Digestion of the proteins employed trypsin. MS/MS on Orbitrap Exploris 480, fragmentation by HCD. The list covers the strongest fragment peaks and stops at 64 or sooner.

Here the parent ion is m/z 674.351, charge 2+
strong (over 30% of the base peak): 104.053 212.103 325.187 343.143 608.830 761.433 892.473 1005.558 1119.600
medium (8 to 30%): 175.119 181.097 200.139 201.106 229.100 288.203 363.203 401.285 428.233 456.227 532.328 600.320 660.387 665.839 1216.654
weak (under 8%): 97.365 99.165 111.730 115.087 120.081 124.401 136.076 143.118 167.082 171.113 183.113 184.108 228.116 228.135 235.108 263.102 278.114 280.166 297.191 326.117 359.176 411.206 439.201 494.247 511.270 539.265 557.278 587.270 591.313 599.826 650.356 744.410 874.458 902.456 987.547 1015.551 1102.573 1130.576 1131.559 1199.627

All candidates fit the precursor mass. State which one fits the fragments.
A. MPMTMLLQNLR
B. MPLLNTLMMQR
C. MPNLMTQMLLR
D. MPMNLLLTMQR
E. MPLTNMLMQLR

C, namely MPNLMTQMLLR. Compare the matched b and y ions: 6 for A, 5 for B, 15 for C, 7 for D and 8 for E.

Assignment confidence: 0.99
Marked peaks: 892.473 [y_7], 761.433 [y_6], 1119.600 [y_9], 608.830 [y_10^2], 1005.558 [y_8], 212.103 [PN internal], 104.053 [immonium M], 343.143 [b_3], 325.187 [PNL internal], 456.227 [b_4], 1216.654 [y_10], 428.233 [a_4], 175.119 [y_1], 660.387 [y_5], 229.100 [b_2], 200.139 [NL-CO internal], 201.106 [a_2], 532.328 [y_4], 600.320 [y_10-NH3^2], 665.839 [parent-NH3^2], 288.203 [y_2], 401.285 [y_3], 599.826 [y_10-H2O^2], 228.135 [NL internal], 874.458 [y_7-H2O], 184.108 [PN-CO internal], 987.547 [y_8-H2O], 326.117 [b_3-NH3], 587.270 [b_5], 1199.627 [y_10-NH3], 439.201 [b_4-NH3], 1102.573 [y_9-NH3], 359.176 [NLM internal], 744.410 [y_6-NH3], 557.278 [PNLMT internal]